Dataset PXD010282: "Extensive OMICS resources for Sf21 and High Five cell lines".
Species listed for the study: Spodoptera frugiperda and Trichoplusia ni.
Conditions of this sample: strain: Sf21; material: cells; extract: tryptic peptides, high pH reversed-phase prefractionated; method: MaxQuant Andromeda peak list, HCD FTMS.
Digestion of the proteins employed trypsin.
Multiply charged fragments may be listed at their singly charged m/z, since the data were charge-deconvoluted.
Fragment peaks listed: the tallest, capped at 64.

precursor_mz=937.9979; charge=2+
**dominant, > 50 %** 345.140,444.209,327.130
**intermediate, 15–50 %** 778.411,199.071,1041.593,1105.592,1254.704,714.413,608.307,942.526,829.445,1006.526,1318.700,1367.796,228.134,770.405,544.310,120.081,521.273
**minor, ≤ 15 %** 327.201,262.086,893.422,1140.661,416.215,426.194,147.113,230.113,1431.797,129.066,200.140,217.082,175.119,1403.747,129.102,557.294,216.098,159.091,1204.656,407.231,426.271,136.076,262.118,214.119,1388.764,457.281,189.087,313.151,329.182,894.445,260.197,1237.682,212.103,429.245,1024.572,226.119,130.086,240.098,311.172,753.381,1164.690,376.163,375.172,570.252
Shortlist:
1) DTQVINVVLDGLSNM(ox)LK [99%]
Modifications: oxidation on M15 | Formula: C80H139N21O28S | Calculated monoisotopic mass: 1873.9819 Da | Error: -0.4 ppm | Share of listed intensity explained: 85% | Backbone bonds with an ion: 13 of 16 | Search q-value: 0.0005 | Neutral mass: 1873.981 Da | Order not fixed by the main ion series: D1-T2, L9-D10, G11-L12
Peak labels: 345.140 = b3 | 444.209 = b4 | 327.130 = b3-H2O | 778.411 = y7 | 199.071 = b2-H2O | 1041.593 = y10-CH4SO | 1105.592 = y10 | 1254.704 = y12-CH4SO | 714.413 = y7-CH4SO | 608.307 = y5 | 942.526 = y9-CH4SO | 829.445 = y8-CH4SO | 1006.526 = y9 | 1318.700 = y12 | 1367.796 = y13-CH4SO | 228.134 = int. QV | 770.405 = b7 | 544.310 = y5-CH4SO | 521.273 = y4 | 327.201 = int. VIN | 262.086 = int. NM(ox) | 1140.661 = y11-CH4SO | 416.215 = a4 | 426.194 = b4-H2O | 147.113 = y1 | 230.113 = int. TQ | 1431.797 = y13 | 200.140 = int. QV-CO | 217.082 = b2 | 129.102 = y1-H2O | 557.294 = b5 | 1204.656 = y11 | 407.231 = y3 | 426.271 = int. VINV | 214.119 = int. NV | 189.087 = a2 | 329.182 = int. TQV | 260.197 = y2 | 212.103 = int. TQ-H2O | 130.086 = y1-NH3 | 311.172 = int. TQV-H2O | 753.381 = b7-NH3 | 375.172 = int. NM(ox)L